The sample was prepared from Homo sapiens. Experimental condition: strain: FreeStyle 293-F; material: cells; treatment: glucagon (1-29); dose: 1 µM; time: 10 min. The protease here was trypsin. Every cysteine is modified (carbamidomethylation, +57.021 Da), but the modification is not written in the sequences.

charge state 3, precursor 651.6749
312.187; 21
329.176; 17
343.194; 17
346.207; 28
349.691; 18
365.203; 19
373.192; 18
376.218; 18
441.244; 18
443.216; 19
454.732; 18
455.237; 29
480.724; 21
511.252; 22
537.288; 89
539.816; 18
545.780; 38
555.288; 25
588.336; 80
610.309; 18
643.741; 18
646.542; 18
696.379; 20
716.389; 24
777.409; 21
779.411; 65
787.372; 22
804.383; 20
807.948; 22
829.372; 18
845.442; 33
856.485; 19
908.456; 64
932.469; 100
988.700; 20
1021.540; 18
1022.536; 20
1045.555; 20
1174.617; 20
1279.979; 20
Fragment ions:
y3 +QAK	346.207
y5 +LE	588.336
y6 +Q	716.389
y7 +E	845.442
y8 +S	932.469
y9 +L	1045.555
b3 +RHA	365.203
b5 +TA	537.288
b7 +LE	779.411
b8 +E	908.456
b8²⁺	454.732
b9 +L	1021.540
y3-NH3	329.176
y6-H2O²⁺	349.691
b10-H2O²⁺	545.780
b11-H2O²⁺	610.309
b9 isotope	1022.536
Candidate: RHATALEELSEQLEQAK (confident)
Molecular formula: C82H137N25O30
Theoretical neutral mass: 1951.9963 Da
Precursor error: +3.4 ppm
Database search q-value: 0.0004
Protein's organism: Homo sapiens
Peptide ends: one end was not made by the enzyme
Order not fixed by the main ion series: R1-A3, T4-A5, L6-E7, L13-E14, Q15-K17